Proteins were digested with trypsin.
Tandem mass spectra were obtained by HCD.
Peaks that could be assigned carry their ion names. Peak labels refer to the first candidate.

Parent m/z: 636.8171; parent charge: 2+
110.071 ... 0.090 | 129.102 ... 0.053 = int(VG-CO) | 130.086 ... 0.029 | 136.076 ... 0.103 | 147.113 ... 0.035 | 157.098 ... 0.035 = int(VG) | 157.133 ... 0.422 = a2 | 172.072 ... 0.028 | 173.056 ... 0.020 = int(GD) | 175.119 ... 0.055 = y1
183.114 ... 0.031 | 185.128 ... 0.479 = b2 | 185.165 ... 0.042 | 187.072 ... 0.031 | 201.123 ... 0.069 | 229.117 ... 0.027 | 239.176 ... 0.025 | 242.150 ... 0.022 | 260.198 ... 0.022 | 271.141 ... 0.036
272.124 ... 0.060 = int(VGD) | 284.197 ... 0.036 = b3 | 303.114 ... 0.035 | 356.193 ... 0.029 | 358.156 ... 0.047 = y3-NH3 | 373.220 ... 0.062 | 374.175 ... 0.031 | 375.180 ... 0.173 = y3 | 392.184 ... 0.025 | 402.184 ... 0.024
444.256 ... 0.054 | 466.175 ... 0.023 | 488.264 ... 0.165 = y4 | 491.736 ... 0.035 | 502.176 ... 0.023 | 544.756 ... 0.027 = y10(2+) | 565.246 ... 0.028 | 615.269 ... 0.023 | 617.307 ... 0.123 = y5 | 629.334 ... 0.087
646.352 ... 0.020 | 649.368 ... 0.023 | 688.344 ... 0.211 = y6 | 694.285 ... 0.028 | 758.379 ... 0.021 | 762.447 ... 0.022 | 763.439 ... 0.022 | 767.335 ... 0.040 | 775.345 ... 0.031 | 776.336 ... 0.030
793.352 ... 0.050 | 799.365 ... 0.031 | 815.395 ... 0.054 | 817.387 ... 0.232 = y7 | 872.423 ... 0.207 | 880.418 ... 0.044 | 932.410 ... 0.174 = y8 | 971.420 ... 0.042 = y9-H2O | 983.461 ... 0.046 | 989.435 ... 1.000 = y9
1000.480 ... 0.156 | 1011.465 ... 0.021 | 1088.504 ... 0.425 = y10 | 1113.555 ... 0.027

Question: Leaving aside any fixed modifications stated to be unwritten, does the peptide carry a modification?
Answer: None to report.

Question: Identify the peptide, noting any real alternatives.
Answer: ALVGDEAELPCR
Estimated probability: 0.99
Lower-ranked matches: n/a

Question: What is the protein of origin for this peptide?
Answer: Myelin-oligodendrocyte glycoprotein (Mog, Q61885, Mus musculus), residues 42 to 53.

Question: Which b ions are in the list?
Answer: b2 and b3.

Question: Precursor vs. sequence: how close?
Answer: The mass error is +1.3 ppm, as the calculated m/z is 636.8163.